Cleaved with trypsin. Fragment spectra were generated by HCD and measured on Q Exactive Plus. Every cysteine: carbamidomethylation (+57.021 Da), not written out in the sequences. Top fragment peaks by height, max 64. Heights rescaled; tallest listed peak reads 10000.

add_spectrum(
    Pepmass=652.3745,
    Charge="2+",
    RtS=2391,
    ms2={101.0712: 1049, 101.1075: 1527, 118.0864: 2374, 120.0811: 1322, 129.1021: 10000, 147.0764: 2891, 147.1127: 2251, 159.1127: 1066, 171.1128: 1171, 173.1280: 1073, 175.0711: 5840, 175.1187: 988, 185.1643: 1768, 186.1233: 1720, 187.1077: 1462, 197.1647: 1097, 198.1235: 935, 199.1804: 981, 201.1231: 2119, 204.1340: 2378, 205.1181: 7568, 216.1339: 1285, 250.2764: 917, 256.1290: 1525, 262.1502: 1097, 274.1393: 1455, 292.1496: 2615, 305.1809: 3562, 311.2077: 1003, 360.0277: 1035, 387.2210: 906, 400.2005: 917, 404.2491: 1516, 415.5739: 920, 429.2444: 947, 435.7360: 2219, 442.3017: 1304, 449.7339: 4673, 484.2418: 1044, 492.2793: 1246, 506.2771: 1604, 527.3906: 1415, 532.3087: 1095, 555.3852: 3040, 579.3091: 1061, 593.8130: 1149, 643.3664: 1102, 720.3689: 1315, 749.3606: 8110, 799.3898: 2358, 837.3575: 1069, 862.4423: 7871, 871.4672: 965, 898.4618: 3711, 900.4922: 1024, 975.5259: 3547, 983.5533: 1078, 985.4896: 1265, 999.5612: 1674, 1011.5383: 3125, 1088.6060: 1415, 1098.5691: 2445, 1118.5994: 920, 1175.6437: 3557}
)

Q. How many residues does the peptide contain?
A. Peptide length = 12 residues.

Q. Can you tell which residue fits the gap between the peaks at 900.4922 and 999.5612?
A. The residue mass of valine (V) is 99.0684, which matches the gap of 99.0690.

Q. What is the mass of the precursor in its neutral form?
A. Neutral mass = 2 × (m/z − 1.00728) = 1302.734 Da.

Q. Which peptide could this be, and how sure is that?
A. {"KSLLIGCQVTGK": 0.99}

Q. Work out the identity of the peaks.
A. 129.1021 (y(1)-H2O); 749.3606 (y(7)); 862.4423 (y(8)); 305.1809 (y(3)); 1175.6437 (y(11)); 975.5259 (y(9)); 555.3852 (b(5)); 204.1340 (y(2)); 147.1127 (y(1)); 186.1233 (y(2)-H2O); 999.5612 (b(9)); 101.1075 (a(1)); 404.2491 (y(4)); 187.1077 (y(2)-NH3); 527.3906 (a(5)); 1088.6060 (y(10)); 442.3017 (b(4)); 216.1339 (b(2)); 643.3664 (precursor-H2O^2); 532.3087 (y(5)); 101.0712 (Imm-Q); 900.4922 (b(8)); 311.2077 (b(3)-H2O); 198.1235 (b(2)-H2O); 387.2210 (y(4)-NH3)